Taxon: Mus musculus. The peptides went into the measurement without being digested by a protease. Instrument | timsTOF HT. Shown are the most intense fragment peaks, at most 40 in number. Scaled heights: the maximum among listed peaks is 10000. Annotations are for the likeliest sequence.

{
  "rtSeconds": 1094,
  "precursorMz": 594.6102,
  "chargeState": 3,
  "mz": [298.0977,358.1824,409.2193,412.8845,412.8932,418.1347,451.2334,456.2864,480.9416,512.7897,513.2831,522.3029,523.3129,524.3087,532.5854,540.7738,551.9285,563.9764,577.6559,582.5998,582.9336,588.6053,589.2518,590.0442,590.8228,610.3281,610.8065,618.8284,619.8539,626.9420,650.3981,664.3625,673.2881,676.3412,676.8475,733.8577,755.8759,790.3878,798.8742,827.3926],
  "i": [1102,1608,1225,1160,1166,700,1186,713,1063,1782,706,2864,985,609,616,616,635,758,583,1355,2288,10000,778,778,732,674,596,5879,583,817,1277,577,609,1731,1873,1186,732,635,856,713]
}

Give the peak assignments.
409.2193 -> y3; 512.7897 -> y8²⁺; 522.3029 -> y4; 532.5854 -> y13³⁺; 588.6053 -> precursor-H2O³⁺; 618.8284 -> y10²⁺; 650.3981 -> y5; 676.3412 -> y11²⁺; 676.8475 -> y11²⁺ M+1; 733.8577 -> y12²⁺

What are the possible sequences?
1. EGEDDPDRSMKLSFR (99%)